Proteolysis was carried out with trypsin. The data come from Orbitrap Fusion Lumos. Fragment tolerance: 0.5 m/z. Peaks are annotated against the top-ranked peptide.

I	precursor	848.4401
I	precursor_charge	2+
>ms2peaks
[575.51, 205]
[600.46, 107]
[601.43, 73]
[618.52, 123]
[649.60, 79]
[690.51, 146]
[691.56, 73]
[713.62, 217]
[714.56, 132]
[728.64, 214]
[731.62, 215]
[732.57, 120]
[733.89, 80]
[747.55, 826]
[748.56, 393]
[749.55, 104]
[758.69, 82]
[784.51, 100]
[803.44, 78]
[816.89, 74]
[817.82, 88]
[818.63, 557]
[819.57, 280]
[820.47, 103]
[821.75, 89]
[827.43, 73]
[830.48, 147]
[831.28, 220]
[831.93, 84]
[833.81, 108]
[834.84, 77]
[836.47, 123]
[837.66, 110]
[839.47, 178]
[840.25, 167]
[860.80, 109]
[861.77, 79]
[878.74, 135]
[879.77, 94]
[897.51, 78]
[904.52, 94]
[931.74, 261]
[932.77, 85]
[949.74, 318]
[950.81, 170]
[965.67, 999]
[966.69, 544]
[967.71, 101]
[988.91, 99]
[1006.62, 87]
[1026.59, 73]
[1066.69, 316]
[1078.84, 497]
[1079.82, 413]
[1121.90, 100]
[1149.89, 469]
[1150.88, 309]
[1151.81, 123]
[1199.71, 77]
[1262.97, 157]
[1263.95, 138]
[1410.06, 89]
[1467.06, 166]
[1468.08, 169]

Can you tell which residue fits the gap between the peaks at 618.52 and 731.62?
The match is leucine or isoleucine (L/I): gap 113.10, residue mass 113.08.

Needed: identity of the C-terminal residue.
R (arginine).

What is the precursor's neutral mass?
First m/z − 1.00728, then × 2: 1694.866 Da.

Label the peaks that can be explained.
y5 = 575.51; y6 +D = 690.51; y7 +G = 747.55; y8 +A = 818.63; y9 +F = 965.67; y10 +L = 1078.84; y11 +A = 1149.89; y12 +L = 1262.97; y13 +F = 1410.06; y14 +G = 1467.06; b6 = 618.52; b7 +L = 731.62; b8 +F = 878.74; b9 +A = 949.74; b10 +G = 1006.62; b11 +D = 1121.90; b6-18 = 600.46; b7-18 = 713.62; b9-18 = 931.74; y6 iso1 = 691.56; b7 iso1 = 732.57; y7 iso1 = 748.56; y8 iso1 = 819.57; b8 iso1 = 879.77; b9-18 iso1 = 932.77; b9 iso1 = 950.81; y9 iso1 = 966.69; y10 iso1 = 1079.82; y11 iso1 = 1150.88; y12 iso1 = 1263.95; y14 iso1 = 1468.08

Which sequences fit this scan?
TQGFLALFAGDTGEIR, high, 99%